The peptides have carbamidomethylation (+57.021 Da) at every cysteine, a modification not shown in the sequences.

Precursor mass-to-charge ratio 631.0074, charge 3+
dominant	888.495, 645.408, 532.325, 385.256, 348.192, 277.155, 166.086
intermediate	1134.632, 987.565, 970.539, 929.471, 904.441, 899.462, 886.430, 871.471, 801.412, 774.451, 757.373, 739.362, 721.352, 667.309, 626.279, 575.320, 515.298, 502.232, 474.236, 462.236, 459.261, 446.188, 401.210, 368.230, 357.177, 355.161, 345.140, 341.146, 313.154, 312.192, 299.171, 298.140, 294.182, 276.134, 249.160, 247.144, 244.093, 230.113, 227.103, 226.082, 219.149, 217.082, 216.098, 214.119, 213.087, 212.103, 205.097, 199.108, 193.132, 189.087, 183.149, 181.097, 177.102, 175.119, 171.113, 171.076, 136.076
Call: SEQTPTLFVNELFPIR 75%; else none of these 25%
Peaks accounted for: 532.325 [y4]; 385.256 [y3]; 888.495 [y7]; 645.408 [y5]; 175.119 [y1]; 189.087 [a2]; 774.451 [y6]; 217.082 [b2]; 987.565 [y8]; 244.093 [internal NE]; 368.230 [y3-NH3]; 739.362 [b7-H2O]; 1134.632 [y9]; 199.108 [internal TP]; 212.103 [internal QT-H2O]; 757.373 [b7]; 446.188 [b4]; 345.140 [b3]; 886.430 [b8-H2O]; 219.149 [internal FV-CO]; 871.471 [y7-NH3]; 181.097 [internal TP-H2O]; 904.441 [b8]; 459.261 [internal PTLF]; 312.192 [internal PTL]; 230.113 [internal QT]; 294.182 [internal PTL-H2O]; 357.177 [internal NEL]; 226.082 [internal NE-H2O]; 216.098 [internal NE-CO]; 214.119 [internal VN]; 193.132 [y3^2+]; 171.113 [internal TP-CO]; 970.539 [y8-NH3]; 626.279 [b6-H2O]; 515.298 [y4-NH3]; 247.144 [internal FV]

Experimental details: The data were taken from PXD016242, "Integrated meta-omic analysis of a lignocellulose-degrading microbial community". Recorded for this sample: organism: SEM1b microbial consortium (Ruminiclostridium thermocellum, Coprothermobacter proteolyticus, Methanothermobacter thermautotrophicus and others); material: cells from culture; medium: spruce cellulose medium; time: 38 h. Enzyme used for proteolysis: trypsin. Mass spectrometer Q Exactive, fragmentation HCD.